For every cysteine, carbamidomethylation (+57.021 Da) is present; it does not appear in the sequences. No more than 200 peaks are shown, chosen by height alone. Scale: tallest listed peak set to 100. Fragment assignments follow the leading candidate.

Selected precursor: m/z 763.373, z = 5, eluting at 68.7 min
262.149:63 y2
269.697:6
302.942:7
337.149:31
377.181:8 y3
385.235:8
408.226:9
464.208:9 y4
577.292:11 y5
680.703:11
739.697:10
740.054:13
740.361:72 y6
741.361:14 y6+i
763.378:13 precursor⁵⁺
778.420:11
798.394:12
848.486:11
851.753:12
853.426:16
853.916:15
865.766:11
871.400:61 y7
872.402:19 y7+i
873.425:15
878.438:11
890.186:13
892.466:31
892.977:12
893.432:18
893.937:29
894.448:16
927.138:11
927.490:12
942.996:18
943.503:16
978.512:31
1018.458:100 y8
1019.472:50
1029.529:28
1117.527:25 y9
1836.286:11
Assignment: LECGANDM[Oxidation]KVSLGKCQLKSLGFDKVFMYLSDSR (prob. 0.90)
PTMs: oxidation on M8
Elemental formula: C164H266N44O52S4
From protein: Uromodulin (UMOD, P07911)
Position in protein: 333-365
Organism: Homo sapiens
Precursor neutral mass: 3811.829 Da
Order not shown by the fragments: L1-K24, S32-R33

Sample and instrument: This sample is of Homo sapiens origin. The peptides result from digestion with trypsin. Fragmentation | HCD.